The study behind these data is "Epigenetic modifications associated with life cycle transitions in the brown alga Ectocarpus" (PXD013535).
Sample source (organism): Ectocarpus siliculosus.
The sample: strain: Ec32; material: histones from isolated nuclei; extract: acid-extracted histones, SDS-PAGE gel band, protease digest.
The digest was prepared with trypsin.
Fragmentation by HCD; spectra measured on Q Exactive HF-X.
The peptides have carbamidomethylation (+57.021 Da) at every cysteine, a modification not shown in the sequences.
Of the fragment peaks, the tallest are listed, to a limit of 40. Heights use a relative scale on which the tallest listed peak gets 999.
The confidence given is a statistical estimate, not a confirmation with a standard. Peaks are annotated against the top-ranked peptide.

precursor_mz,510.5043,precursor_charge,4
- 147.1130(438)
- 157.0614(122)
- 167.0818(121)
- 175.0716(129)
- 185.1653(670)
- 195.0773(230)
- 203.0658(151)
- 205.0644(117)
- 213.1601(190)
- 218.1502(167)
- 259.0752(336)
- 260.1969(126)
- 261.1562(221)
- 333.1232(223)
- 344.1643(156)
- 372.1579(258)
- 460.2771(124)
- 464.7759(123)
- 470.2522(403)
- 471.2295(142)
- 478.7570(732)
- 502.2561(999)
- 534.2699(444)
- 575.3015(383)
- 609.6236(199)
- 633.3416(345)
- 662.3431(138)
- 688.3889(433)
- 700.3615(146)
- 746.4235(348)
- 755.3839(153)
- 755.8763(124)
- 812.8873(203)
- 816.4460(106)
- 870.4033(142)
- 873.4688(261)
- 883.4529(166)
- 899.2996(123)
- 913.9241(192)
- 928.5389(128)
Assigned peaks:
mz,ion
147.11,y1 +K
260.20,y2 +L
928.54,y8
464.78,y8++
662.34,y11++ +HEE
755.38,y13++ +GE
812.89,y14++ +D
870.40,y15++ +D
913.92,y16++ +S
609.62,y16+++
213.16,b2 +IV
185.17,a2
Top hit: IVSDDGEHEEPSKENILK (prob. 0.90)
Mods: none | Monoisotopic mass: 2037.9855 Da | Protein: Metacaspase (Esi_0024_0077, D8LJ59) | Residues: 210-227 | Protein's organism: Ectocarpus siliculosus | Precursor neutral mass: 2037.988 Da | Order not shown by the fragments: I1-V2, G6-E7, H8-E10, P11-I16